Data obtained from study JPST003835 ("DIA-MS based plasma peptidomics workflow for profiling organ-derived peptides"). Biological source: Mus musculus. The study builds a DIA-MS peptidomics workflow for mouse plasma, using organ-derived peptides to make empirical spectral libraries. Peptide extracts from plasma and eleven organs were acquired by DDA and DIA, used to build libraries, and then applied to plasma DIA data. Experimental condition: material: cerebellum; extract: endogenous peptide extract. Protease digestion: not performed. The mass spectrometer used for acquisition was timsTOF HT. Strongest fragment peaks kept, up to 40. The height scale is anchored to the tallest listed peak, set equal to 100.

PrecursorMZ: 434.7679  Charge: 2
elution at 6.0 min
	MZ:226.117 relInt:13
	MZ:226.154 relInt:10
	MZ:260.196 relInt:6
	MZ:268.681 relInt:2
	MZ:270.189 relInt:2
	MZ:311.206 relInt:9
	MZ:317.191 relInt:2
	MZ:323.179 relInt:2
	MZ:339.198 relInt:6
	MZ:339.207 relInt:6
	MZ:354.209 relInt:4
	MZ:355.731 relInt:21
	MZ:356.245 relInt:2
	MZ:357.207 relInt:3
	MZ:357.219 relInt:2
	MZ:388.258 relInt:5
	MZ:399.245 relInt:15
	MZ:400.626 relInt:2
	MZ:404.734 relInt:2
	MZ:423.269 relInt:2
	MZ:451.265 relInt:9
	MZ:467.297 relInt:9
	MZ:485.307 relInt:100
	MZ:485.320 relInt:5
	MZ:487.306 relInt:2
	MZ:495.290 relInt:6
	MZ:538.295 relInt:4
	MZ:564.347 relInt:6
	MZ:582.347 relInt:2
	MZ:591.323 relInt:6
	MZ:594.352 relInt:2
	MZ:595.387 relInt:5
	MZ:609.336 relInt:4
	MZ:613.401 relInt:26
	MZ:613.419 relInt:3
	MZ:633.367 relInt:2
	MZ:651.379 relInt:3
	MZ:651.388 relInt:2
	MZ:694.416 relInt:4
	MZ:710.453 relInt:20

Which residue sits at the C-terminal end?
K (lysine).

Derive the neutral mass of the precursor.
867.521 Da, i.e. (m/z − 1.00728) × 2.

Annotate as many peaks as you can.
y2 260.196
y4 388.258
y5 485.307
y6 613.401
y7 710.453
y7^2 355.731
y8^2 399.245
b6 538.295
b7 609.336
b7-H2O 591.323
internal PGA 226.117
internal PK 226.154
internal PKPGA 451.265
internal PKPGAL 564.347

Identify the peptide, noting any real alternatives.
ASPKPGALK
Estimated probability: 0.99

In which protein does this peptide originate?
Microtubule-associated protein 1B (Map1b, P14873), residues 2266 to 2274.

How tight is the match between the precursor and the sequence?
The error is +4.0 ppm relative to the theoretical m/z of 434.7662.

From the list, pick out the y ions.
y2, y4, y5, y6, y7 and y8.